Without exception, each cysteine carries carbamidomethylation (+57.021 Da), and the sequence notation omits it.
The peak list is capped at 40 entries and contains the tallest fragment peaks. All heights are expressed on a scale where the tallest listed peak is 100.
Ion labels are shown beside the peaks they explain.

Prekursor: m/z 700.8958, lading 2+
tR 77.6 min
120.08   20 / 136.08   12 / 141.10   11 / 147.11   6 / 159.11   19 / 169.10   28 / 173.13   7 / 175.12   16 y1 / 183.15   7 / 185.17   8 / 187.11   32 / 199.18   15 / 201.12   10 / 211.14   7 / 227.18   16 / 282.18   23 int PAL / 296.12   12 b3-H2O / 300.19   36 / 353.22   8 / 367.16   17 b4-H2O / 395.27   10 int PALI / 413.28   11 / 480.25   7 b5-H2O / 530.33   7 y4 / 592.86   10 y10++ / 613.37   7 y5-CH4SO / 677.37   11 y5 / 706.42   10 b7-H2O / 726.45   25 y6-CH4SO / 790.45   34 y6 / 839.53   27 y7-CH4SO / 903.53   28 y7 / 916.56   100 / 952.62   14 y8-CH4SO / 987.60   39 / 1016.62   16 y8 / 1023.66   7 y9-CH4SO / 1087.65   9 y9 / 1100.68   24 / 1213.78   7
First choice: ESPALIIM[+15.9949]ELLR
Confidence: 99%
PTMs: oxidation on M8
Chemical formula: C62H109N15O19S
Monoisotopic mass: 1399.7745 Da
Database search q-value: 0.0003
Protein match: Nucleotide sugar dehydrogenase (GQ588_13375, A0A857DMD6)
Position in protein: 357-368
Species: Dehalobacter restrictus
Residues the ladder does not order: E1-S2, E9-L11

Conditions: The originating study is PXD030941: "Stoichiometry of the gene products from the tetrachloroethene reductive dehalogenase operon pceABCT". The specimen is from Dehalobacter restrictus. Protease: trypsin. Recorded with HCD fragmentation (instrument: Orbitrap Exploris 480).